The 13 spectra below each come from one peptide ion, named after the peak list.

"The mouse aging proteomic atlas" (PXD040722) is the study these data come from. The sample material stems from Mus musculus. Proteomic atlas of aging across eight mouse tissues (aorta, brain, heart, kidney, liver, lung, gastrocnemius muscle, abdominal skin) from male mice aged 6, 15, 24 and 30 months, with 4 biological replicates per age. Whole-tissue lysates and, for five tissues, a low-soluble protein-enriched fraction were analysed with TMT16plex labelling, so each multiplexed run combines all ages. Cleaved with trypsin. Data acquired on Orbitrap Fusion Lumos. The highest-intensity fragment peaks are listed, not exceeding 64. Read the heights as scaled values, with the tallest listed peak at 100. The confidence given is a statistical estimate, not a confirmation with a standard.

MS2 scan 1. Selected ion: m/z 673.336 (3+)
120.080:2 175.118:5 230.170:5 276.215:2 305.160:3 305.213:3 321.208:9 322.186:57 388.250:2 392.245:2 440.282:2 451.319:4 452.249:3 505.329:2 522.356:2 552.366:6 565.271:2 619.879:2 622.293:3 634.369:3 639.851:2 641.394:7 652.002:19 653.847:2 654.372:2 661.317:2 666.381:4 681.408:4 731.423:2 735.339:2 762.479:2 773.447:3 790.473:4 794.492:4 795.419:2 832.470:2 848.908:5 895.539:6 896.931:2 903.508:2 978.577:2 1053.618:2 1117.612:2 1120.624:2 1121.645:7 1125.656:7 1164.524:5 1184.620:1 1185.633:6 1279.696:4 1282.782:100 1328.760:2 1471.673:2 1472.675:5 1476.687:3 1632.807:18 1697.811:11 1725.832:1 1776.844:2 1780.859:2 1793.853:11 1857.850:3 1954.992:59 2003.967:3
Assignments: 175.118 (y1); 322.186 (y2); 565.271 (y5); 392.245 (b1); 505.329 (b2); 634.369 (b3); 790.473 (b4); 653.847 (b10^2); 848.908 (b14^2); 305.160 (y2-17); 735.339 (y7-64); 1164.524 (y12-64); 773.447 (b4-17); 1632.807 (b14-64); 762.479 (a4); 652.002 (p-64^3); 120.080 (imm. F); 305.213 (intact tag)
Peptide candidates:
* (tmtpro)-SLERPSSSASM(ox)AGDFR	near certain, 99%
Mods: a TMTpro tag on the N-terminus and oxidation on M11 | Precursor neutral mass: 2016.986 Da | Stretches of unproven order: P5-S10, A12-D14

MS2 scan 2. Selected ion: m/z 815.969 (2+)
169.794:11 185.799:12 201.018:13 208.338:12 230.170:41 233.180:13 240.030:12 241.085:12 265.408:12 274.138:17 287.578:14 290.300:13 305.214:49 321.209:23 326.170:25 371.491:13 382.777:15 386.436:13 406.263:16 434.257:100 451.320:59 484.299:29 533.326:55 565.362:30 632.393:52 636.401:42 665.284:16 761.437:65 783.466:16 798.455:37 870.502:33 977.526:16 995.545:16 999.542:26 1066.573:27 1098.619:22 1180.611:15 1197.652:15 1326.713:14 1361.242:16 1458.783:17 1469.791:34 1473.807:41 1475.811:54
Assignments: 451.320 (y1); 565.362 (y2); 636.401 (y3); 783.466 (y4); 870.502 (y5); 999.542 (y6); 1098.619 (y7); 434.257 (b1); 533.326 (b2); 632.393 (b3); 761.437 (b4); 995.545 (b6); 1066.573 (b7); 1180.611 (b8); 977.526 (b6-18); 406.263 (a1); 305.214 (intact tag)
Peptide candidates:
* (tmtpro)-EVVESFANK(tmtpro)	near certain, 99%
Mods: a TMTpro tag on the N-terminus and a TMTpro tag on K9 | Precursor neutral mass: 1629.923 Da | Stretches of unproven order: none

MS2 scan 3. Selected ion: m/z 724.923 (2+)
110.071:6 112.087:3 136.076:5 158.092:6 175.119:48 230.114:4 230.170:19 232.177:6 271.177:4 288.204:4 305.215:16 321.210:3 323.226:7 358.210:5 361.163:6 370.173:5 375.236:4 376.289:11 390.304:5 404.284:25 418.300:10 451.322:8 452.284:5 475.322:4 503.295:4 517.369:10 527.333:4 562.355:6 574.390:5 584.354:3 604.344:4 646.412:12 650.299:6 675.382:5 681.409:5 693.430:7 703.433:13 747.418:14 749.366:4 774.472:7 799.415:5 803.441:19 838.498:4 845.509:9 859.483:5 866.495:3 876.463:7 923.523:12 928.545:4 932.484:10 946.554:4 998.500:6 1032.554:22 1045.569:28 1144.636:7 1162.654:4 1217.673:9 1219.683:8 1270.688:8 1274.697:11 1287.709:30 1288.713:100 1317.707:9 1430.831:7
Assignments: 175.119 (y1); 288.204 (y2); 375.236 (y3); 503.295 (y4); 604.344 (y5); 675.382 (y6); 803.441 (y7); 932.484 (y8); 1045.569 (y9); 404.284 (b1); 517.369 (b2); 646.412 (b3); 774.472 (b4); 845.509 (b5); 946.554 (b6); 158.092 (y1-17); 271.177 (y2-17); 358.210 (y3-17); 928.545 (b6-18); 376.289 (a1); 112.087 (imm. R-17); 305.215 (intact tag)
Peptide candidates:
* (tmtpro)-VLEQATQSLR	near certain, 99%
Mods: a TMTpro tag on the N-terminus | Precursor neutral mass: 1447.831 Da | Stretches of unproven order: none

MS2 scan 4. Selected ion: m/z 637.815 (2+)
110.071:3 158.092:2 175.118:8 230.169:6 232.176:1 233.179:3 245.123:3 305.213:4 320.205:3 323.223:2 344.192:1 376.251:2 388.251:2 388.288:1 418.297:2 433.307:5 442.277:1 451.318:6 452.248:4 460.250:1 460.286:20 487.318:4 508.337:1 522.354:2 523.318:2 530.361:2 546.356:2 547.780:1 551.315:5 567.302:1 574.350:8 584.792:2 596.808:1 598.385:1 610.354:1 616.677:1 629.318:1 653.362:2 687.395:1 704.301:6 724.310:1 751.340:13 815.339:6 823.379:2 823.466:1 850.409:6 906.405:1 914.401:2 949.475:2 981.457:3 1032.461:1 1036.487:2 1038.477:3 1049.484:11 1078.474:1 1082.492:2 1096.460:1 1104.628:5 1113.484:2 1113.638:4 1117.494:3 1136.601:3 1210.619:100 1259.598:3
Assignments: 175.118 (y1); 460.286 (y4); 724.310 (y6); 823.379 (y7); 452.248 (b1); 551.315 (b2); 815.339 (b4); 914.401 (b5); 158.092 (y1-17); 245.123 (y2-17); 344.192 (y3-17); 442.277 (y4-18); 487.318 (b2-64); 751.340 (b4-64); 850.409 (b5-64); 949.475 (b6-64); 1082.492 (b7-18); 523.318 (a2); 305.213 (intact tag)
Peptide candidates:
* [+304.2071]-M[+15.9949]VC[+45.9877]DVVSR	very likely, 90%
Precursor neutral mass: 1273.615 Da

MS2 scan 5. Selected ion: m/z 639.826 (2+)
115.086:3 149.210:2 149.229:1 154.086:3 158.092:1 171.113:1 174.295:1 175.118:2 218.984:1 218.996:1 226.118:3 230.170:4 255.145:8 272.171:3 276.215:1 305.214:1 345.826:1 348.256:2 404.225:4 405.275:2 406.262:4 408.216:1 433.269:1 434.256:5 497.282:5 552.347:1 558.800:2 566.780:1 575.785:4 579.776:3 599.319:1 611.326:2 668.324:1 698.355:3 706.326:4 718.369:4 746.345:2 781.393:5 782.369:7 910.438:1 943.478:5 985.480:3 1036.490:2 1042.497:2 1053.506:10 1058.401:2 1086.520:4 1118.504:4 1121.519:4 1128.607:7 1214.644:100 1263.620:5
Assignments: 175.118 (y1); 272.171 (y2); 497.282 (y4); 611.326 (y5); 698.355 (y6); 434.256 (b1); 668.324 (b3); 782.369 (b4); 158.092 (y1-17); 255.145 (y2-17); 781.393 (y7-64); 718.369 (b4-64); 943.478 (b6-64); 1086.520 (b7-18); 406.262 (a1); 305.214 (intact tag)
Peptide candidates:
* (tmtpro)-EM(ox)SNPQPR	near certain, 99%
Mods: a TMTpro tag on the N-terminus and oxidation on M2 | Precursor neutral mass: 1277.637 Da | Stretches of unproven order: P5-Q6

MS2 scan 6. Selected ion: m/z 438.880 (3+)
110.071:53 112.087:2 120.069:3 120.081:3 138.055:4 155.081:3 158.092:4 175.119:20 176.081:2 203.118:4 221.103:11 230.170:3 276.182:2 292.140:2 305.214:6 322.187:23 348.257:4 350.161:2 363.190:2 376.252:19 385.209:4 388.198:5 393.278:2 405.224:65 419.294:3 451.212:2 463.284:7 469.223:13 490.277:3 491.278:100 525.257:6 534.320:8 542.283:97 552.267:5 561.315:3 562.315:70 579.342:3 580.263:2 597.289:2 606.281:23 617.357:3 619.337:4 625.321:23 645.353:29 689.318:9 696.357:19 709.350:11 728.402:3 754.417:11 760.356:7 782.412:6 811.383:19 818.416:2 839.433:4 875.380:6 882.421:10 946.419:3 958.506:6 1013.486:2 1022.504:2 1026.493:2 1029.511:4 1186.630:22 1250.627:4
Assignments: 175.119 (y1); 322.187 (y2); 469.223 (y3); 606.281 (y4); 376.252 (b1); 491.278 (b2); 562.315 (b3); 709.350 (b4); 158.092 (y1-17); 405.224 (y3-64); 451.212 (y3-18); 542.283 (y4-64); 689.318 (y5-64); 760.356 (y6-64); 875.380 (y7-64); 645.353 (b4-64); 782.412 (b5-64); 348.257 (a1); 463.284 (a2); 534.320 (a3); 110.071 (imm. H); 112.087 (imm. R-17); 120.081 (imm. F); 305.214 (intact tag)
Peptide candidates:
* (tmtpro)-ADAM(ox)HM(ox)FR	near certain, 99%
Mods: a TMTpro tag on the N-terminus, oxidation on M4 and oxidation on M6 | Precursor neutral mass: 1313.618 Da | Stretches of unproven order: none

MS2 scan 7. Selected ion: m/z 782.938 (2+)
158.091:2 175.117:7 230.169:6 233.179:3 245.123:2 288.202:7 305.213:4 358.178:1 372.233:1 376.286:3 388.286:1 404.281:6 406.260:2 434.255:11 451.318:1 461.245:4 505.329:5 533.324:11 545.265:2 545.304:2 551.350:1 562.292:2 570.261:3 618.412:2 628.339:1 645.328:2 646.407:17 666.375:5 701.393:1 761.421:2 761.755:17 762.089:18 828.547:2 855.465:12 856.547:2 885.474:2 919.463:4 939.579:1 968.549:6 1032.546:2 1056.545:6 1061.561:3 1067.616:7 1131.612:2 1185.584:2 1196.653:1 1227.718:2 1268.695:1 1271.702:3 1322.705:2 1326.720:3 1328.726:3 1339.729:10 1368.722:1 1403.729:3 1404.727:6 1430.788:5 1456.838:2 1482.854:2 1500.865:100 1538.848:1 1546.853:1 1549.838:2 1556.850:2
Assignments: 175.117 (y1); 461.245 (y5); 562.292 (y6); 919.463 (y9); 1032.546 (y10); 1131.612 (y11); 434.255 (b1); 533.324 (b2); 646.407 (b3); 856.547 (b5); 158.091 (y1-17); 245.123 (y2-17); 545.265 (y6-17); 645.328 (y7-64); 855.465 (y9-64); 968.549 (y10-64); 1067.616 (y11-64); 939.579 (b6-64); 406.260 (a1); 505.329 (a2); 618.412 (a3); 828.547 (a5); 358.178 (int. PLM(ox)); 305.213 (intact tag)
Peptide candidates:
* (tmtpro)-EVLPLM(ox)TAAGSR	near certain, 99%
Mods: a TMTpro tag on the N-terminus and oxidation on M6 | Precursor neutral mass: 1563.861 Da | Stretches of unproven order: P4-L5, A8-S11

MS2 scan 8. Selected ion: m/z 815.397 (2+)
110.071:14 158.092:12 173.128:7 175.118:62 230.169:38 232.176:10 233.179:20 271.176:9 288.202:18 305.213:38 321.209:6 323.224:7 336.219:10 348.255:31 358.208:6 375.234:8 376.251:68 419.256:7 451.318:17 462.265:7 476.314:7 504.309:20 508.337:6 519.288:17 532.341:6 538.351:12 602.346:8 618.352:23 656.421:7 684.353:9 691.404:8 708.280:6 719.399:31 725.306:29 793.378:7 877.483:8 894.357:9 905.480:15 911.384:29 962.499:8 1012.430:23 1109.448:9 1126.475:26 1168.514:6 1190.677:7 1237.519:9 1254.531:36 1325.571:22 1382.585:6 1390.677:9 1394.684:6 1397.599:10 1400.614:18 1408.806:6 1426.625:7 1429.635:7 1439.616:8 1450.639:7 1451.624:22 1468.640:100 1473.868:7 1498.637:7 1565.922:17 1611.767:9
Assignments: 175.118 (y1); 288.202 (y2); 375.234 (y3); 462.265 (y4); 519.288 (y5); 725.306 (y7); 911.384 (y8); 1012.430 (y9); 1126.475 (y10); 1254.531 (y11); 376.251 (b1); 504.309 (b2); 618.352 (b3); 719.399 (b4); 905.480 (b5); 962.499 (b6); 1168.514 (b8); 158.092 (y1-17); 271.176 (y2-17); 358.208 (y3-17); 708.280 (y7-17); 894.357 (y8-17); 1109.448 (y10-17); 348.255 (a1); 476.314 (a2); 691.404 (a4); 877.483 (a5); 305.213 (intact tag)
Peptide candidates:
* [+304.2071]-AQNTWGC[+45.9877]GSSLR	very likely, 90%
Precursor neutral mass: 1628.779 Da

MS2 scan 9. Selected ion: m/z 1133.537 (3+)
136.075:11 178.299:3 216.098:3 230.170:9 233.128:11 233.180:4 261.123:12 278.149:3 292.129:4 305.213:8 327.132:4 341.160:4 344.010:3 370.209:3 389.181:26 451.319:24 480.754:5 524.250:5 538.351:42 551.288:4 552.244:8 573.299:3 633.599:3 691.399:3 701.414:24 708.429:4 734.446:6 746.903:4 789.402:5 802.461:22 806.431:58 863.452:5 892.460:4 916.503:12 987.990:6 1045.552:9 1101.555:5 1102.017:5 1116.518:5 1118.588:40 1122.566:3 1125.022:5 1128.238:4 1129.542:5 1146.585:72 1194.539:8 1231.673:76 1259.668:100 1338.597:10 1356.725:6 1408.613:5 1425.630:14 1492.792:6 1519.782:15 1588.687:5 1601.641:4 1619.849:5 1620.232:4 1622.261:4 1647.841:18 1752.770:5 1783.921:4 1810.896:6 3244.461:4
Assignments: 451.319 (y1); 538.351 (y2); 701.414 (y3); 802.461 (y4); 916.503 (y5); 1045.552 (y6); 1194.539 (y7); 1338.597 (y9); 1425.630 (y10); 1588.687 (y11); 691.399 (b3); 806.431 (b4); 863.452 (b5); 480.754 (b6^2); 1146.585 (b7); 1259.668 (b8); 1356.725 (b9); 1519.782 (b10); 1647.841 (b11); 1810.896 (b12); 1408.613 (y10-17); 789.402 (b4-17); 1118.588 (a7); 1231.673 (a8); 1619.849 (a11); 216.098 (int. NT); 233.128 (int. PY-28); 261.123 (int. PY); 292.129 (int. YQ); 327.132 (int. YY); 341.160 (int. GPW); 389.181 (int. PYQ); 552.244 (int. PYQY); 136.075 (imm. Y); 305.213 (intact tag)
Peptide candidates:
* [+304.2071]-TREDGPWIPYQYYSGSC[+45.9877]ENTYSK[+304.2071]	very likely, 90%
Precursor neutral mass: 3397.589 Da

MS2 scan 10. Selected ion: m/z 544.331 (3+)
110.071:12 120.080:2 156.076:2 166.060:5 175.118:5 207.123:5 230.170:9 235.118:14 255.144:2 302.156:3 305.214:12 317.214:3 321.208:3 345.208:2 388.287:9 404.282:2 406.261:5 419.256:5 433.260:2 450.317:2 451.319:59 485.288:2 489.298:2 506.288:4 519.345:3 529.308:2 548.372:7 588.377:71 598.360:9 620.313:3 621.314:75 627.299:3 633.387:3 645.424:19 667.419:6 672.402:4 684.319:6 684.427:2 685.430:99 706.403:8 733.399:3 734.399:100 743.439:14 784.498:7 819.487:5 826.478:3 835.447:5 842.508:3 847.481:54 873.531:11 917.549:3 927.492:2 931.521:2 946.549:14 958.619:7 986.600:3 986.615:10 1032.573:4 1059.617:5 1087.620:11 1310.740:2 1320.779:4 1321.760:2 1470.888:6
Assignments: 451.319 (y1); 588.377 (y2); 685.430 (y3); 784.498 (y4); 419.256 (b1); 506.288 (b2); 621.314 (b3); 734.399 (b4); 847.481 (b5); 946.549 (b6); 667.419 (y3-18); 706.403 (a4); 819.487 (a5); 207.123 (int. PH-28); 235.118 (int. PH); 110.071 (imm. H); 305.214 (intact tag)
Peptide candidates:
* (tmtpro)-NSDIIVPHK(tmtpro)	near certain, 99%
Mods: a TMTpro tag on the N-terminus and a TMTpro tag on K9 | Precursor neutral mass: 1629.971 Da | Stretches of unproven order: none

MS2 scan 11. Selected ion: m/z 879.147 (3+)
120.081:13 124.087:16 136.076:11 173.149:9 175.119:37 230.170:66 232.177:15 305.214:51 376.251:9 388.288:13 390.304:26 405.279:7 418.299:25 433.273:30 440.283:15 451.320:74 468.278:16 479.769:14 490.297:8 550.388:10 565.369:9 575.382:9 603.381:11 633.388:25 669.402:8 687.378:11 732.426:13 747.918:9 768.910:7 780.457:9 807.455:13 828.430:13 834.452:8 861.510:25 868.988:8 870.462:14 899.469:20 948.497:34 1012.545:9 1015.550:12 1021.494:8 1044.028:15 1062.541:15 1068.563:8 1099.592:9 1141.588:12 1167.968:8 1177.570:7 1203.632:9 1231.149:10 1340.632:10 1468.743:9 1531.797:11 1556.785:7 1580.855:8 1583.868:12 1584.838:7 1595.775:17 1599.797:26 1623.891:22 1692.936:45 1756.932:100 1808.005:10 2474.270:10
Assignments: 451.320 (y1); 550.388 (y2); 828.430 (y4); 899.469 (y5); 1012.545 (y6); 1141.588 (y7); 433.273 (b1); 490.297 (b2); 603.381 (b3); 732.426 (b4); 948.497 (b6); 1062.541 (b7); 747.918 (b8^2); 1623.891 (b9); 868.988 (b10^2); 1808.005 (b11); 405.279 (a1); 575.382 (a3); 305.214 (intact tag)
Peptide candidates:
* [+304.2071]-QGLETDNK[+304.2071]ELAC[+45.9877]EVK[+304.2071]	very likely, 90%
Precursor neutral mass: 2634.419 Da

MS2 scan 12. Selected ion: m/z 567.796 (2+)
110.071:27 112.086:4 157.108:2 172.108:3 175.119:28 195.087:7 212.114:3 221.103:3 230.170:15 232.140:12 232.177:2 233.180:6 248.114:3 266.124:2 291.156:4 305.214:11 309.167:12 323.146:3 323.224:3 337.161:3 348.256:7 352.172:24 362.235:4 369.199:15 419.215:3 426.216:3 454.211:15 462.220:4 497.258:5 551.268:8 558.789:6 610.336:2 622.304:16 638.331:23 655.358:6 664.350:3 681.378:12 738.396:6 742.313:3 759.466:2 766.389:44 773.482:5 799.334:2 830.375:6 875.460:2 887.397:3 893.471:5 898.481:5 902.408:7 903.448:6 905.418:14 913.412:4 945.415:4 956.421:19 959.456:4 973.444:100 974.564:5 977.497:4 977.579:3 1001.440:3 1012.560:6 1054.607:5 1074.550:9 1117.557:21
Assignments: 175.119 (y1); 232.140 (y2); 369.199 (y3); 497.258 (y4); 681.378 (y6); 454.211 (b1); 638.331 (b3); 766.389 (b4); 903.448 (b5); 157.108 (y1-18); 352.172 (y3-17); 551.268 (y5-17); 664.350 (y6-17); 426.216 (a1); 610.336 (a3); 738.396 (a4); 875.460 (a5); 558.789 (p-18^2); 323.146 (int. QHG); 337.161 (int. AQH); 110.071 (imm. H); 112.086 (imm. R-17); 305.214 (intact tag)
Peptide candidates:
* [+304.2071]-C[+45.9877]LAQHGR	very likely, 90%
Precursor neutral mass: 1133.577 Da

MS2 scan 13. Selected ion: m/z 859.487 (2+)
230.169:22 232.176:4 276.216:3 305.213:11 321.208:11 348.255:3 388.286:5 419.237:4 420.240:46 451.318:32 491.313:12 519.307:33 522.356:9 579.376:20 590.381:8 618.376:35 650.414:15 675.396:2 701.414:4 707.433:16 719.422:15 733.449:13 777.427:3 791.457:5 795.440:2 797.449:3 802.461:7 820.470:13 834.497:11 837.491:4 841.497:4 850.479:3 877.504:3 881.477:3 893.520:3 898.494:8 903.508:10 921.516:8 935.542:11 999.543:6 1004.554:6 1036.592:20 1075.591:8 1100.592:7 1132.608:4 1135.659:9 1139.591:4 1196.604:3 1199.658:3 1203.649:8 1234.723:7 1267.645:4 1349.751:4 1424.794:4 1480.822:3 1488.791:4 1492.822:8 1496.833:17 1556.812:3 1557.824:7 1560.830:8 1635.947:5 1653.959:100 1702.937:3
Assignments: 451.318 (y1); 522.356 (y2); 579.376 (y3); 650.414 (y4); 797.449 (y5); 898.494 (y6); 999.543 (y7); 1100.592 (y8); 1199.658 (y9); 420.240 (b1); 519.307 (b2); 618.376 (b3); 719.422 (b4); 820.470 (b5); 921.516 (b6); 1139.591 (b8); 1196.604 (b9); 1267.645 (b10); 733.449 (y5-64); 834.497 (y6-64); 881.477 (y6-17); 935.542 (y7-64); 1036.592 (y8-64); 1135.659 (y9-64); 1234.723 (y10-64); 701.414 (b4-18); 802.461 (b5-18); 903.508 (b6-18); 1004.554 (b7-64); 1075.591 (b8-64); 1132.608 (b9-64); 1203.649 (b10-64); 491.313 (a2); 590.381 (a3); 893.520 (a6); 850.479 (p-18^2); 305.213 (intact tag)
Peptide candidates:
* (tmtpro)-DVVTTTM(ox)AGAK(tmtpro)	near certain, 99%
Mods: a TMTpro tag on the N-terminus, oxidation on M7 and a TMTpro tag on K11 | Precursor neutral mass: 1716.959 Da | Stretches of unproven order: none